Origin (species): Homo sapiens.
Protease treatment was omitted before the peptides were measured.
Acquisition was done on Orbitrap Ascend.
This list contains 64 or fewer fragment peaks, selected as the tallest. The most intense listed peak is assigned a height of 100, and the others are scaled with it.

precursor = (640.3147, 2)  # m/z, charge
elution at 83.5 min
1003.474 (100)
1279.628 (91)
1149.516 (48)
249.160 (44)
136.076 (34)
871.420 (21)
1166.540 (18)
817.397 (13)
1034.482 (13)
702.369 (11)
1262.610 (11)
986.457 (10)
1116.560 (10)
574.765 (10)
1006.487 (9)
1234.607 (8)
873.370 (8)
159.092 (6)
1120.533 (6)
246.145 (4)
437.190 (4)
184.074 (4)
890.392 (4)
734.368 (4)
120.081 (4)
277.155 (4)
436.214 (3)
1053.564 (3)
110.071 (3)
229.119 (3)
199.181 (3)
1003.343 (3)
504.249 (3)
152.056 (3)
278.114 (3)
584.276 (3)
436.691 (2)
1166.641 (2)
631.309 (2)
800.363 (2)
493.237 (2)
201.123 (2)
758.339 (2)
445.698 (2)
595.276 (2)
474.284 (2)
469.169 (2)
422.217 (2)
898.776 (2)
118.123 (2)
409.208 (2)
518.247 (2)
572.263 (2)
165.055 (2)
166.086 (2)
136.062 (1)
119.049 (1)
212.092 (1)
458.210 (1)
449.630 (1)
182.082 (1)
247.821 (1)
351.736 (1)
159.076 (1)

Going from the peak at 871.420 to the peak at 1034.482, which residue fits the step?
The gap equals 163.062 and corresponds to tyrosine (Y), which has a residue mass of 163.063.

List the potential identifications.
YIWDRHYNI
Confidence: almost certain, 99%

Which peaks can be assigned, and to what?
ion	m/z
imm(H)	110.071
imm(Y)	136.076
imm(W)	159.092
y2-NH3	229.119
y2	246.145
a2	249.160
b2	277.155
int. YN	278.114
y3	409.208
b6 2+	436.214
y7-H2O 2+	493.237
b8 2+	574.765
int. WDRH	595.276
parent-H2O 2+	631.309
y5	702.369
b5	734.368
y6-NH3	800.363
y6	817.397
b6	871.420
y7-NH3	986.457
y7	1003.474
a7	1006.487
b7	1034.482
y8	1116.560
parent	1279.628

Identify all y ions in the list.
y2, y3, y5, y6, y7 and y8.

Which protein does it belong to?
F-box/WD repeat-containing protein 5 (FBXW5, Q969U6), residues 494 to 502.